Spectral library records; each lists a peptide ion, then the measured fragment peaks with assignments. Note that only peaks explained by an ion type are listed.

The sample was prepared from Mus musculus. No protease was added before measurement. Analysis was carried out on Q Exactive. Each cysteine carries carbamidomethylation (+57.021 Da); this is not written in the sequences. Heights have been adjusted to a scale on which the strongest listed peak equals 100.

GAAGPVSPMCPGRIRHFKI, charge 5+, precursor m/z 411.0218
101.071 (rel. int. 16.7) [a2+]
104.053 (rel. int. 4.6) [M immonium]
110.072 (rel. int. 5.2) [H immonium]
120.081 (rel. int. 12.0) [F immonium]
127.087 (rel. int. 6.7) [internal-GP-CO]
129.066 (rel. int. 15.0) [b2+]
132.102 (rel. int. 5.1) [y1+]
155.081 (rel. int. 10.4) [internal-GP]
157.097 (rel. int. 5.3) [internal-SP-CO]
159.113 (rel. int. 2.7) [internal-VS-CO]
169.133 (rel. int. 14.9) [internal-PV-CO]
185.092 (rel. int. 2.9) [internal-SP]
187.108 (rel. int. 3.1) [internal-VS]
197.128 (rel. int. 4.8) [internal-PV]
201.106 (rel. int. 7.6) [internal-PM-CO]
226.119 (rel. int. 2.7) [internal-AGP]
229.100 (rel. int. 2.7) [internal-PM]
254.148 (rel. int. 2.8) [internal-GPV]
257.123 (rel. int. 5.0) [b4+]
326.181 (rel. int. 2.5) [a5+]
354.176 (rel. int. 5.6) [b5+]
425.249 (rel. int. 3.0) [a6+]
435.234 (rel. int. 2.8) [b6-H2O+]
453.245 (rel. int. 6.0) [b6+]
699.366 (rel. int. 2.6) [y11-NH3++]
1106.658 (rel. int. 6.7) [y9-NH3+]
1123.684 (rel. int. 29.2) [y9+]
1266.681 (rel. int. 6.2) [y10-NH3+]
1283.706 (rel. int. 62.1) [y10+]
1414.753 (rel. int. 72.9) [y11+]
1494.773 (rel. int. 7.5) [y12-NH3+]
1511.806 (rel. int. 100.0) [y12+]
1598.839 (rel. int. 35.2) [y13+]
1697.906 (rel. int. 4.5) [y14+]
1794.960 (rel. int. 6.9) [y15+]
Match probability: 99%

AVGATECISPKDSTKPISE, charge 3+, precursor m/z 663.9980
102.055 (rel. int. 4.2) [E immonium]
129.066 (rel. int. 2.6) [internal-GA]
143.118 (rel. int. 80.8) [a2+]
171.113 (rel. int. 29.0) [b2+]
183.149 (rel. int. 10.9) [internal-PI-CO]
201.123 (rel. int. 4.2) [internal-IS]
211.144 (rel. int. 9.2) [internal-PI]
212.103 (rel. int. 2.7) [internal-GAT-H2O]
226.154 (rel. int. 2.9) [internal-PK]
228.134 (rel. int. 13.0) [b3+]
230.114 (rel. int. 2.9) [internal-GAT]
235.092 (rel. int. 5.0) [y2+]
271.176 (rel. int. 3.3) [a4+]
299.172 (rel. int. 2.8) [b4+]
391.128 (rel. int. 2.9) [internal-TEC]
445.229 (rel. int. 27.2) [y4+]
573.326 (rel. int. 3.0) [y5+]
657.357 (rel. int. 8.7) [internal-PKDSTK]
761.401 (rel. int. 4.0) [y7+]
876.432 (rel. int. 3.7) [y8+]
1004.534 (rel. int. 2.6) [y9+]
1101.576 (rel. int. 17.3) [y10+]
1188.610 (rel. int. 19.0) [y11+]
1461.712 (rel. int. 16.4) [y13+]
1590.761 (rel. int. 13.7) [y14+]
1673.808 (rel. int. 5.5) [y15-H2O+]
1691.813 (rel. int. 31.0) [y15+]
1762.850 (rel. int. 9.0) [y16+]
1801.861 (rel. int. 22.5) [y17-H2O+]
1819.872 (rel. int. 100.0) [y17+]
Match probability: 99%